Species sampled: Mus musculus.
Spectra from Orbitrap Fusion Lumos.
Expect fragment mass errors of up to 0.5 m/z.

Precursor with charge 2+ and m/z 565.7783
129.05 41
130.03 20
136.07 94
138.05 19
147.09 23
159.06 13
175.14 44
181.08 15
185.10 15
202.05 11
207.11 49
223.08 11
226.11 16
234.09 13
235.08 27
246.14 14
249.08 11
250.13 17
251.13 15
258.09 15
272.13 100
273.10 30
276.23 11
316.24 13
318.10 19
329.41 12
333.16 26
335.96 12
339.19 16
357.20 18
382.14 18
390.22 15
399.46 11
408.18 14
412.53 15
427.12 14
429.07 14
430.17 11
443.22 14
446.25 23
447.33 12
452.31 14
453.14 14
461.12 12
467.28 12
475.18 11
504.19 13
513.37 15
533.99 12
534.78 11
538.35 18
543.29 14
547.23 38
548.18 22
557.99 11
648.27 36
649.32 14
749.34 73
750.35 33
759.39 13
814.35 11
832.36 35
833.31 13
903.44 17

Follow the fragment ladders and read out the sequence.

The precursor at m/z 565.7783, charge 2+, has a neutral mass of 1129.542 Da.

y ions in order from the C-terminus, measured from water plus a proton (19.018):
y1 175.14: +156.12 = R
y2 246.14: +71.00 = A
y3 333.16: +87.02 = S
y4 446.25: +113.09 = L/I
y5 547.23: +100.98 = T
y6 648.27: +101.04 = T
y7 749.34: +101.07 = T
Mass difference, last y ion to MH+: 381.21 = a stretch of undetermined residues

Beginning at a proton (1.007), read the b ions from the N-terminus:
b ion 235.08: +234.07 = a stretch of undetermined residues
b ion 382.14: +147.06 = a gap consistent with F, or M(+15.99)

Reading, N- to C-terminus: [234.07][147.06]TTTLSAR (unresolved stretches are given as masses). Mass does not tell L from I, so L stands for either.

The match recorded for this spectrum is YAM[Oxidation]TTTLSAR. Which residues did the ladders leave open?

Gap 234.07 -> YA (234.100)
Gap 147.06 -> M[Oxidation] (147.035)
Whole peptide: calculated 1129.544 Da, measured 1129.542.

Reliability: very high, 99%
Peak identities: y1 at 175.14, a2 at 207.11, b2 at 235.08, y2 at 246.14, y3 at 333.16, b3 at 382.14, y4 at 446.25, y5 at 547.23, y6 at 648.27, y6 13C at 649.32, y7 at 749.34, y7 13C at 750.35